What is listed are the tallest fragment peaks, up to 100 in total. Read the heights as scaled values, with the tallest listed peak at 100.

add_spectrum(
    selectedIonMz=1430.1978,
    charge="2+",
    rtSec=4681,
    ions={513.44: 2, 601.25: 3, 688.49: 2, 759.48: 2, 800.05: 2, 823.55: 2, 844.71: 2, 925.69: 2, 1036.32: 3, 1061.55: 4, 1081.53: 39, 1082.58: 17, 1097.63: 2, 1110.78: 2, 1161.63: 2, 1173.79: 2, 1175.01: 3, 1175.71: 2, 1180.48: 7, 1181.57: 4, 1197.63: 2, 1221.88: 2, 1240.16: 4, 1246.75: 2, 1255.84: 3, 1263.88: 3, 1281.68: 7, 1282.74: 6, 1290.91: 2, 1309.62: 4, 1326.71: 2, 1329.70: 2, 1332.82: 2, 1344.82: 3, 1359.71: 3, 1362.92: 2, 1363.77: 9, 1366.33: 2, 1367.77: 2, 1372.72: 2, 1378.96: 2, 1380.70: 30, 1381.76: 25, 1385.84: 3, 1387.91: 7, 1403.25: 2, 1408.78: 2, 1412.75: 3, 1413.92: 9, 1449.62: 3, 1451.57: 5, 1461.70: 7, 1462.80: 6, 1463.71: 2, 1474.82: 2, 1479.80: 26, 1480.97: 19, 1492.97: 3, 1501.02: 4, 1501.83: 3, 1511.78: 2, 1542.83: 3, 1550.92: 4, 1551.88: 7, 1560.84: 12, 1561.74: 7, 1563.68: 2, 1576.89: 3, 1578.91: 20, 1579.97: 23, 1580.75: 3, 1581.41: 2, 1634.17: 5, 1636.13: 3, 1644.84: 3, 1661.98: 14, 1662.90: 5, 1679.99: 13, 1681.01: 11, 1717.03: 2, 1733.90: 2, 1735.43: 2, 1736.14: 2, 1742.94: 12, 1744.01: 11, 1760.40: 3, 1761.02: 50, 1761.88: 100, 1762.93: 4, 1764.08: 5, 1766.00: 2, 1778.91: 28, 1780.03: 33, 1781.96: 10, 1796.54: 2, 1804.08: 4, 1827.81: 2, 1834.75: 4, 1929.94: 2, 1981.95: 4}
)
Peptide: TAEDYLGETVTEAVVTVPAYFNDAQR
Match confidence: probable
Modified residues: none | Calculated monoisotopic mass: 2858.3610 Da | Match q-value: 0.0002 | From protein: Chaperone protein DnaK (dnaK, A0A1E7YMD0) | Species: Acidithiobacillus caldus
Ion assignments:
1061.55: b10-H2O
1081.53: y9
1082.58: y9 isotope
1309.62: b12
1363.77: y12-NH3
1380.70: y12 or b13
1479.80: y13 or b14
1560.84: b15-H2O
1561.74: b15-H2O isotope
1578.91: b15
1579.97: b15 isotope
1661.98: b16-H2O or y15-H2O
1679.99: y15 or b16
1761.02: b17-H2O
1778.91: b17
1780.03: b17 isotope

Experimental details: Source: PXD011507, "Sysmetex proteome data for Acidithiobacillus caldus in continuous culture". The sample derives from Acidithiobacillus caldus. Reference proteome of the acidophilic sulfur-oxidising bacterium Acidithiobacillus caldus grown axenically in continuous culture, part of a biomining project studying planktonic and biofilm cells of single and mixed acidophile cultures on chalcopyrite. Sample conditions: strain: DSM 8584; genome: GCF_000175575.2; setting: axenic continuous culture, 38 °C; medium: Mackintosh basal salt medium with 5 mM potassium tetrathionate, pH 2.0. The protease here was trypsin. Acquisition: CID on LTQ Orbitrap Elite. MS2 resolution: low (0.5 m/z tolerance).